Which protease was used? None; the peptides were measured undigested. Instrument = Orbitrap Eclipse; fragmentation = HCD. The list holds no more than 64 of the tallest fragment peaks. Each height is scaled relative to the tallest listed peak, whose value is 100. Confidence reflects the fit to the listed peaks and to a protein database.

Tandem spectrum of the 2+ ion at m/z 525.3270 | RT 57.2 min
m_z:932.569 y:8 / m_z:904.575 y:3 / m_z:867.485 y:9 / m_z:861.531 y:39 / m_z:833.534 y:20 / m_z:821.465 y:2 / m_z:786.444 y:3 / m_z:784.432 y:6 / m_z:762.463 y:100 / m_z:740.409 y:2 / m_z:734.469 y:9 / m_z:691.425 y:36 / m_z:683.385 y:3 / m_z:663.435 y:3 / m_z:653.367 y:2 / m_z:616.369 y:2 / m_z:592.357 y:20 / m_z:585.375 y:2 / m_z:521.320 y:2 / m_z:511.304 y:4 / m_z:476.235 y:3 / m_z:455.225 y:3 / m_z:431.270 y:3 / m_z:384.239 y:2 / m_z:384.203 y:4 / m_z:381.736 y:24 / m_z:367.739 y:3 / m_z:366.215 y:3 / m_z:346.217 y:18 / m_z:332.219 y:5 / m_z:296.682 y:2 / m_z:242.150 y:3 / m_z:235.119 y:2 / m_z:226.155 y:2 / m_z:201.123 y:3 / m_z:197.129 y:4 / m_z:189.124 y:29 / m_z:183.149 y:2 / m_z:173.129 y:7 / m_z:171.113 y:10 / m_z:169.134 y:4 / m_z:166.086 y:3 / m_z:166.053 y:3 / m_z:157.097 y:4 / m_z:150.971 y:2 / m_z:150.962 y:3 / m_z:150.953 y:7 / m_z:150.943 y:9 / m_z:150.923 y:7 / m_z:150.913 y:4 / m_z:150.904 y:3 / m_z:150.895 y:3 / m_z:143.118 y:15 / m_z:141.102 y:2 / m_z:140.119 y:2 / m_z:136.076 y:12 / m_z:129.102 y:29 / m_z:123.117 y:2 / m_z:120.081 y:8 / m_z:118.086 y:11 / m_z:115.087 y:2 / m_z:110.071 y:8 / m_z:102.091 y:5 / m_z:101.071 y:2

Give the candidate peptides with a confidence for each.
1) APRPVAVAVAV (very high, 99%)

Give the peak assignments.
y(1) at 118.086, y(2) at 189.124, b(5) at 521.320, b(6) at 592.357, b(6)^2+ at 296.682, b(7) at 691.425, b(7)^2+ at 346.217, b(8) at 762.463, b(8)^2+ at 381.736, b(9) at 861.531, b(9)^2+ at 431.270, b(10) at 932.569, y(2)-H2O at 171.113, a(2) at 141.102, a(7) at 663.435, a(8) at 734.469, a(9) at 833.534, a(10) at 904.575, internal PV-CO at 169.134, internal PV at 197.129, internal AVA at 242.150

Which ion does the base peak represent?
Assignment for m/z 762.463: b(8), i.e. the first 8 residues (APRPVAVA), charge 1+.